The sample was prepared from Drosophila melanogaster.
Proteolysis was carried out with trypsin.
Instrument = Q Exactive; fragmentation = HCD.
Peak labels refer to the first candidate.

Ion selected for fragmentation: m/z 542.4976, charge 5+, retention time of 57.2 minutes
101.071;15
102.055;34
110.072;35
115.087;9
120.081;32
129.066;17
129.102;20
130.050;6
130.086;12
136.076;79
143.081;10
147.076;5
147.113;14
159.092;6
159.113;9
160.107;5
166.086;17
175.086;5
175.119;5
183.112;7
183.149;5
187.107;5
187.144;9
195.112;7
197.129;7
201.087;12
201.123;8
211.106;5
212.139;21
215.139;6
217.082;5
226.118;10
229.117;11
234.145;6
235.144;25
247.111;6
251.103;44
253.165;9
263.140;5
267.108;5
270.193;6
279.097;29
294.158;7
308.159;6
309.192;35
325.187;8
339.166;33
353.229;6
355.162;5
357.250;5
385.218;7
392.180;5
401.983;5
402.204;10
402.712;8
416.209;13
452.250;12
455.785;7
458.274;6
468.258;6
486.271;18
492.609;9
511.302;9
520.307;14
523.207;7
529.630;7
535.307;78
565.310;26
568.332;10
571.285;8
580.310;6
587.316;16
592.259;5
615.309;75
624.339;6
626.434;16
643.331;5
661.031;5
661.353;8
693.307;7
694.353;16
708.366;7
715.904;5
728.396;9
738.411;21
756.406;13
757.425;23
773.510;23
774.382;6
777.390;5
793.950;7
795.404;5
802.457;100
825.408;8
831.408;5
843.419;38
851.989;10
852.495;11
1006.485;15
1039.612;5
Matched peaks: 102.055: E immonium, 110.072: H immonium, 120.081: F immonium, 129.102: y1-H2O, 130.086: y1-NH3, 136.076: Y immonium, 147.113: y1, 197.129: int. VP, 201.123: int. LD-CO, 217.082: int. DT, 229.117: int. LD, 235.144: int. YV-CO, 251.103: int. DY-CO, 253.165: b2-NH3, 263.140: int. YV, 267.108: int. EH, 270.193: b2, 279.097: int. DY, 308.159: b5++, 353.229: int. PVR, 357.250: y3, 385.218: b3, 392.180: int. LDY, 455.785: y7++, 458.274: a4, 468.258: b4-H2O, 486.271: b4, 511.302: y8-H2O++, 520.307: y8++, 535.307: y13+++, 565.310: int. PVRPD, 568.332: y14+++, 587.316: a5, 615.309: b5, 626.434: y5, 661.031: y16+++, 694.353: int. PVRPDE, 728.396: b6, 773.510: y6, 793.950: y13-NH3++, 802.457: y13++, 825.408: b7-H2O, 843.419: b7, 851.989: y14++, 852.495: y14++ 13C, 1006.485: b8, 1039.612: y8
Shortlist:
- LRDTELDYVPVRPDEHFIRPIK	99%
Precursor error: +2.6 ppm
Bonds covered: 14 of 21
Taxon: Drosophila melanogaster
Neutral mass: 2707.452 Da
Residues the ladder does not order: L1-R2, P10-D14, I18-R19, P20-I21